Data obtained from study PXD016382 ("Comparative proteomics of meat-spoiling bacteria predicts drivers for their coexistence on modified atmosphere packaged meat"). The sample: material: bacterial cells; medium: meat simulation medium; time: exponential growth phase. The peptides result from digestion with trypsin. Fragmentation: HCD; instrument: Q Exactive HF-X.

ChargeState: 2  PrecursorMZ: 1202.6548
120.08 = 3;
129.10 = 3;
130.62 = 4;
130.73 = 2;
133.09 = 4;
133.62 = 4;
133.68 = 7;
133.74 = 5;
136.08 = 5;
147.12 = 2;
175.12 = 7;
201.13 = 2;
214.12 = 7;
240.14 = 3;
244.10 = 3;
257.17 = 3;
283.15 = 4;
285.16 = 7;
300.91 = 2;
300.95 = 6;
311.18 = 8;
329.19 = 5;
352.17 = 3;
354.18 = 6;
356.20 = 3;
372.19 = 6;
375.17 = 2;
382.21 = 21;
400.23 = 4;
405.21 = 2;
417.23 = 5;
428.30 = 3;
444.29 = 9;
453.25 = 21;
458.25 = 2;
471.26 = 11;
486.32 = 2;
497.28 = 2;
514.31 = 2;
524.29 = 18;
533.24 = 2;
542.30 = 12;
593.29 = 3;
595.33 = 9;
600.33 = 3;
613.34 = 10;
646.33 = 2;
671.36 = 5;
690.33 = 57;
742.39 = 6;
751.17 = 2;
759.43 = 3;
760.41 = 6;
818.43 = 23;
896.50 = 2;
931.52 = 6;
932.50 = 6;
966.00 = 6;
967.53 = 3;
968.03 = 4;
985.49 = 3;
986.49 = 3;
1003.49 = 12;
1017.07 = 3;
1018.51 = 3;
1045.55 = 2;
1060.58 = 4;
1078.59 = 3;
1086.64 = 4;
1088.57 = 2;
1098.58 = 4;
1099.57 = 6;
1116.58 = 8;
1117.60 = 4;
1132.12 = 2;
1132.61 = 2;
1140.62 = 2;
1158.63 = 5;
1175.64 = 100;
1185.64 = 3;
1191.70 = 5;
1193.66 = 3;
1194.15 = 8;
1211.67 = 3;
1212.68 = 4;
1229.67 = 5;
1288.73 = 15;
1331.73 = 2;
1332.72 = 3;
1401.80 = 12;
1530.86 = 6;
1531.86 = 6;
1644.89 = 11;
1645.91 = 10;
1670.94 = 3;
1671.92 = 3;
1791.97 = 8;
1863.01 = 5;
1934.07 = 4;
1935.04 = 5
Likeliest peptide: AAAASVAAFNELIPFIKPGMTER, probability 0.99
Modifications: none
Elemental formula: C109H174N28O31S
Share of listed intensity explained: 68%
Residues the ladder does not order: P18-M20, T21-E22
Marked peaks: 175.12 [y1], 405.21 [y3], 690.33 [y6], 818.43 [y7], 931.52 [y8], 1078.59 [y9], 1175.64 [y10], 1288.73 [y11], 1401.80 [y12], 1530.86 [y13], 1644.89 [y14], 1791.97 [y15], 896.50 [y15^2], 1863.01 [y16], 967.53 [y17^2], 1017.07 [y18^2], 1060.58 [y19^2], 214.12 [b3], 285.16 [b4], 372.19 [b5], 471.26 [b6], 542.30 [b7], 613.34 [b8], 760.41 [b9], 1003.49 [b11], 1116.58 [b12], 1229.67 [b13], 1158.63 [y22-NH3^2], 354.18 [b5-H2O], 453.25 [b6-H2O], 524.29 [b7-H2O], 595.33 [b8-H2O], 742.39 [b9-H2O], 985.49 [b11-H2O], 1099.57 [b12-NH3], 257.17 [a4], 514.31 [a7], 1193.66 [parent-H2O^2], 1194.15 [parent-NH3^2], 244.10 [int. NE], 329.19 [int. AASV], 486.32 [int. PFIK], 120.08 [imm F], 968.03 [y17^2 iso1], 986.49 [b11-H2O iso1], 1531.86 [y13 iso1]